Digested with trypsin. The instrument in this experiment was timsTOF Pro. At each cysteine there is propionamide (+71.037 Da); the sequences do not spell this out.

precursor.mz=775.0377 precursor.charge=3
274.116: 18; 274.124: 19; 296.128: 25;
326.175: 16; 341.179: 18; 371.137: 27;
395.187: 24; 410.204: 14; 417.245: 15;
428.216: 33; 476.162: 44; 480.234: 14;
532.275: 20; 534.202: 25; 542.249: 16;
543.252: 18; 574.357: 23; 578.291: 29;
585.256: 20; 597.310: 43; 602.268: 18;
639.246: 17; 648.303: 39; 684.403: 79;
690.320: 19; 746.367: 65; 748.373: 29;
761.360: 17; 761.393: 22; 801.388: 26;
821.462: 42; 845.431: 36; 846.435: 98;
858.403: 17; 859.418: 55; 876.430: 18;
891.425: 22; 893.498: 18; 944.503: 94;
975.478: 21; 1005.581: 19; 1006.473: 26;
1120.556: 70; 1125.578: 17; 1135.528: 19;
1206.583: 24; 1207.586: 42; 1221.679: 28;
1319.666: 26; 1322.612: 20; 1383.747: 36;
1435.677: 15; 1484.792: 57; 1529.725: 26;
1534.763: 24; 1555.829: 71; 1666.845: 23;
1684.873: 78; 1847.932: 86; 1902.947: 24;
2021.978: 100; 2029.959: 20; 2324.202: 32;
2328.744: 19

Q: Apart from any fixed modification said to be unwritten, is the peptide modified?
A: No modification to report.

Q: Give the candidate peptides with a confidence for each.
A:
  DWCYEATYSQLAHPIQQAK	very high, 99%

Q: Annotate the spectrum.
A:
- a2, 274.116
- b3, 476.162
- y6, 684.403
- y7, 821.462
- y9, 1005.581
- y12, 1383.747
- y13, 1484.792
- y14, 1555.829
- y15-18, 1666.845
- y15, 1684.873
- y16, 1847.932
- y17, 2021.978

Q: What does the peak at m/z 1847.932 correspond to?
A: It is y16 at m/z 1847.932: the last 16 residues (YEATYSQLAHPIQQAK), charge 1+.

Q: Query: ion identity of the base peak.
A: m/z 2021.978 is due to y17, that is, the last 17 residues (CYEATYSQLAHPIQQAK), charge 1+.

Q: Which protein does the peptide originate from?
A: Mitochondrial import inner membrane translocase subunit TIM44 (TIMM44, O43615), residues 341 to 359.